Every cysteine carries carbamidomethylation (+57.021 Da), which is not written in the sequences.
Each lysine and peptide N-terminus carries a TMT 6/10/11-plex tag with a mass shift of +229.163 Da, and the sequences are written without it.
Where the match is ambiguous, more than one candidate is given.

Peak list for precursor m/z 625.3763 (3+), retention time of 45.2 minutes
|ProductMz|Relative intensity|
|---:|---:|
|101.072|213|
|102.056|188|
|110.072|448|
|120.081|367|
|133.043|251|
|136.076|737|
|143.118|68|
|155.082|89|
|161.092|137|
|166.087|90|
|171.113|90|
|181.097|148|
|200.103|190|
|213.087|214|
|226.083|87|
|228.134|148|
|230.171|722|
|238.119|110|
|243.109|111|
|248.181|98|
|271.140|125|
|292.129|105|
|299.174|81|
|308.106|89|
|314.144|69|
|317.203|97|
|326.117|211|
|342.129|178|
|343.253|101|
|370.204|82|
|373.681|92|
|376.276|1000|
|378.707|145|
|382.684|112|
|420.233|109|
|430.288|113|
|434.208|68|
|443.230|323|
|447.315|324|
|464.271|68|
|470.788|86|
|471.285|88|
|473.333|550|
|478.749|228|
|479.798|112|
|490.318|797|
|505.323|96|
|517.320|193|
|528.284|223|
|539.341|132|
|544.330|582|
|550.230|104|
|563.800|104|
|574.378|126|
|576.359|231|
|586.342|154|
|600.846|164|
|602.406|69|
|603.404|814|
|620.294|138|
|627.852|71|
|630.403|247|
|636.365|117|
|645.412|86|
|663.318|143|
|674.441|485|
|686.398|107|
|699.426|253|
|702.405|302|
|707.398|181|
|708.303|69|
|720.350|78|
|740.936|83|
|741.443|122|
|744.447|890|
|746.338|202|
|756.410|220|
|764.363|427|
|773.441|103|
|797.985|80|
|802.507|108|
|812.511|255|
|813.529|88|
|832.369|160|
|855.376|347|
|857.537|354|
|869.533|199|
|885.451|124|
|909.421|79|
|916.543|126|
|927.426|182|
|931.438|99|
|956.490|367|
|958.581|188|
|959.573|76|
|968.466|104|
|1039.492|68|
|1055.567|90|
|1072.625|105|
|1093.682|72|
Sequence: LSSLNLTNQALNK (confidence 99%)
Formula: C76[13C]8H146N20[15N]2O25; Intensity explained: 34%; Bonds covered: 12 of 12; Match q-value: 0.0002; Protein's organism: Rattus norvegicus; Observed mass: 1873.107 Da
Fragment ions: 376.276 (y1) | 744.447 (b5) | 603.404 (y3) | 490.318 (y2) | 230.171 (intact tag) | 674.441 (y4) | 857.537 (b6) | 443.230 (internal NLTN) | 630.403 (b4) | 101.072 (immonium Q) | 517.320 (b3) | 958.581 (b7) | 916.543 (y6) | 430.288 (b2) | 802.507 (y5) | 1072.625 (b8) | 343.253 (b1) | 299.174 (internal ALN) | 314.144 (internal NQA) | 602.406 (a4)

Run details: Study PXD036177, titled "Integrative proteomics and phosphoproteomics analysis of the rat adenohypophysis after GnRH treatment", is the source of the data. Sample source (organism): Rattus norvegicus. Recorded for this sample: material: adenohypophysis; multiplexed conditions: negative control and GnRH (gonadorelin) treated. Enzymatic digestion was performed using trypsin. Fragment spectra were generated by HCD and measured on Q Exactive HF.